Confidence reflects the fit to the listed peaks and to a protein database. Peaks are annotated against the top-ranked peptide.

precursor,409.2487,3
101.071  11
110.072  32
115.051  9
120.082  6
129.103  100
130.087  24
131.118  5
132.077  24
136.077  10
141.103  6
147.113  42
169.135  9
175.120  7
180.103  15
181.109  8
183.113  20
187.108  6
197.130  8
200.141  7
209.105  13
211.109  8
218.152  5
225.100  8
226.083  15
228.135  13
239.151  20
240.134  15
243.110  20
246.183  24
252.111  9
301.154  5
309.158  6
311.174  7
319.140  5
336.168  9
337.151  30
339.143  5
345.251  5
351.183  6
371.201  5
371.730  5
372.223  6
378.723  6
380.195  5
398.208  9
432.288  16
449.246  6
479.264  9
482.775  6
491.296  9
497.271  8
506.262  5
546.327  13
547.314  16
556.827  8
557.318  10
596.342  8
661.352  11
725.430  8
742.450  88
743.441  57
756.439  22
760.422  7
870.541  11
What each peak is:
147.113 → y1
246.183 → y2
345.251 → y3
432.288 → y4
546.327 → y5
742.450 → y7
371.730 → y7²⁺
870.541 → y8
556.827 → y10²⁺
228.135 → b2
129.103 → y1-H2O
130.087 → y1-NH3
491.296 → y9-NH3²⁺
211.109 → b2-NH3
200.141 → a2
301.154 → VNS internal
311.174 → PVN internal
398.208 → PVNS internal
497.271 → PVNSV internal
596.342 → PVNSVV internal
101.071 → imm(Q)
Best candidate: LNQKPVNSVVK 99%
Elemental formula: C54H96N16O16
Monoisotopic mass: 1224.7190 Da
Precursor error: +4.3 ppm
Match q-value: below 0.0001
Protein: NADH kinase POS5, mitochondrial (POS5, Q06892)
Location: 316-326
Stretches of unproven order: P5-V6

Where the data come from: Source species: Saccharomyces cerevisiae. Cleaved with trypsin. How were the ions fragmented? By HCD.